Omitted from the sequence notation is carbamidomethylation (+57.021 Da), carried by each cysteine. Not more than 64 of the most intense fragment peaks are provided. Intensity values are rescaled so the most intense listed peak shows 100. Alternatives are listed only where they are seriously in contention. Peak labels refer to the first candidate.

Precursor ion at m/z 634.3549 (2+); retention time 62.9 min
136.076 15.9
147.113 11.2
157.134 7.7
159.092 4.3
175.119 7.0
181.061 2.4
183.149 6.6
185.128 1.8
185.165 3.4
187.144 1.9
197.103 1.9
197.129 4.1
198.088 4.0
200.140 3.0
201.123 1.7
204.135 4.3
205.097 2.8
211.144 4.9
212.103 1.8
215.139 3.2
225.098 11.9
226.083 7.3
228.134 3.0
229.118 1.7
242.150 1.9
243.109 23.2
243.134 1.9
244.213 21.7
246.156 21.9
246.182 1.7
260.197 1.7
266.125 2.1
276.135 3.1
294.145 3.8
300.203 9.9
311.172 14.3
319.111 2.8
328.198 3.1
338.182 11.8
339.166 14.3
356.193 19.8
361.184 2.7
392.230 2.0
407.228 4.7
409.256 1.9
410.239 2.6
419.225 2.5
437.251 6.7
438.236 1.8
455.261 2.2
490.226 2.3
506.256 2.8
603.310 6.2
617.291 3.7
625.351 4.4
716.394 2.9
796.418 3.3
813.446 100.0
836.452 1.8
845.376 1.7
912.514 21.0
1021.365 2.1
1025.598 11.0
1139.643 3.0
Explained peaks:
- 175.119: y1
- 246.156: y2
- 361.184: y3
- 490.226: y4
- 603.310: y5
- 716.394: y6
- 813.446: y7
- 407.228: y7++
- 912.514: y8
- 1025.598: y9
- 1139.643: y10
- 243.109: b2
- 356.193: b3
- 455.261: b4
- 796.418: y7-NH3
- 225.098: b2-H2O
- 226.083: b2-NH3
- 338.182: b3-H2O
- 339.166: b3-NH3
- 437.251: b4-H2O
- 438.236: b4-NH3
- 328.198: a3
- 625.351: parent-H2O++
- 183.149: internal PI-CO
- 197.129: internal VP
- 200.140: internal NI-CO
- 211.144: internal PI
- 215.139: internal IE-CO
- 228.134: internal NI
- 243.134: internal IE
First choice: QNIVPIIEDAR - almost certain
PTMs: none
Monoisotopic mass: 1266.6932 Da
Precursor mass error: +1.6 ppm
Bond coverage: 10 of 10
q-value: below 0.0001
Protein match: rRNA 2'-O-methyltransferase fibrillarin (EHI_118840, C4LYN2)
Protein's organism: Entamoeba histolytica
Residues the ladder does not order: none

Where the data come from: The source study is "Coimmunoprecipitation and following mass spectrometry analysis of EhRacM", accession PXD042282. Origin (species): Entamoeba histolytica HM-1:IMSS. Peptides were produced with trypsin as the protease. Instrument used: Orbitrap Fusion Lumos.